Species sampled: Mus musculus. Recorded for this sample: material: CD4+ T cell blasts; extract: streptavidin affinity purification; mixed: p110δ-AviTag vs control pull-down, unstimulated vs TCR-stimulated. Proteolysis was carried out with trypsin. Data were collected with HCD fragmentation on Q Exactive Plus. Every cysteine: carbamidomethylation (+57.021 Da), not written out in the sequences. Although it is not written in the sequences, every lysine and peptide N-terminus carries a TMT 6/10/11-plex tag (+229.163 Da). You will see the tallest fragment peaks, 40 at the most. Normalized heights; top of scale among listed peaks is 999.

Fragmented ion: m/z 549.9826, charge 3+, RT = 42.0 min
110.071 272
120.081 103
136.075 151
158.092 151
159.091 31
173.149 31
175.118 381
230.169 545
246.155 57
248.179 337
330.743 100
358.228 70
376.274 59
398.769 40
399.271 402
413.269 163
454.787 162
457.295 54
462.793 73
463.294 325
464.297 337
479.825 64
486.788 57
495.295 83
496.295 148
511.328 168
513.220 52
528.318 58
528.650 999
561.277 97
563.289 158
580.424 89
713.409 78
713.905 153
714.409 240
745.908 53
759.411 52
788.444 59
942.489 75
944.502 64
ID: TKHM[Oxidation]LPSGFR (highly likely)
Error: -4.4 ppm; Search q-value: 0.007; Precursor neutral mass: 1646.926 Da
Marked peaks:
528.650	precursor-CH4SO+++
230.169	tag ion
175.118	y1
110.071	Imm-H
413.269	b3++
563.289	y5
158.092	y1-NH3
120.081	Imm-F
486.788	b4++
759.411	y7-CH4SO